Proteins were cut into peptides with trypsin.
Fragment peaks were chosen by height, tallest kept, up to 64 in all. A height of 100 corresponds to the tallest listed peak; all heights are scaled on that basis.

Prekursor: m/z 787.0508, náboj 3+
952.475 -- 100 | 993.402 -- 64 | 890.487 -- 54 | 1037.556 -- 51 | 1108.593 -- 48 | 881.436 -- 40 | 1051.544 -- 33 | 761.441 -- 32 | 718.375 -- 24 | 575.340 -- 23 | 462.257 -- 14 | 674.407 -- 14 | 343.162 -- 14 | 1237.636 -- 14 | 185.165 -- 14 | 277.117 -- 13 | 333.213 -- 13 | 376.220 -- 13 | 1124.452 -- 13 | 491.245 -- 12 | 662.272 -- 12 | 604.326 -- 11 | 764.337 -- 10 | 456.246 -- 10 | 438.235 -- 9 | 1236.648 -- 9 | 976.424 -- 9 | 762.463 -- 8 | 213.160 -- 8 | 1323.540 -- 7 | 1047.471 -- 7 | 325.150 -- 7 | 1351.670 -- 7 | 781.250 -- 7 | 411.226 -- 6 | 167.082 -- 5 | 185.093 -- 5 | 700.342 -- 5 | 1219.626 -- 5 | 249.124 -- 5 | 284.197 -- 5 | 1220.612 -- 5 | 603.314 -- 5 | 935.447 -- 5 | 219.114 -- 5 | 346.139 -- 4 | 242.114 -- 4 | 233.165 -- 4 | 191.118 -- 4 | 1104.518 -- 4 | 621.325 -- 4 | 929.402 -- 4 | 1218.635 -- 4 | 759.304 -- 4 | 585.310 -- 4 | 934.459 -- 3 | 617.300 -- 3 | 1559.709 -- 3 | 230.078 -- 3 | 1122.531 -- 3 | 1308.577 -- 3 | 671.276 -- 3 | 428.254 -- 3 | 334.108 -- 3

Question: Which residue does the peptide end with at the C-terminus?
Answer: Lysine, K.

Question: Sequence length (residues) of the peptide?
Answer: 21 residues.

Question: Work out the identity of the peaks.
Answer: 333.213 is y(3)+ +SVK, 462.257 is y(4)+ +E, 575.340 is y(5)+ +L, 674.407 is y(6)+ +V, 761.441 is y(7)+ +S, 213.160 is b(2)+ +VL, 284.197 is b(3)+ +A, 617.300 is b(6)+ +DM[Oxidation]A, 764.337 is b(7)+ +M[Oxidation], 993.402 is b(9)+ +ND, 1124.452 is b(10)+ +M, 1323.540 is b(12)+ +QA, 929.402 is b(9)-CH4SO+, 185.165 is a(2)+, 334.108 is int(ADM[Oxidation])

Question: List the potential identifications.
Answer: VLADM[Oxidation]AM[Oxidation]NDMQAFKSVLESVK
Posterior probability: 85%
Not ruled out: VLADM[Oxidation]AMNDM[Oxidation]QAFKSVLESVK - 10%
Probable co-eluting peptide: SATTLFGSGWNWVAYNLDTQK (3+, m/z 787.05): 376.220 is y(3)+, 491.245 is y(4)+, 604.326 is y(5)+, 621.325 is b(6)+, 718.375 is y(6)+, 881.436 is y(7)+, 952.475 is y(8)+, 1051.544 is y(9)+, 1351.670 is y(11)+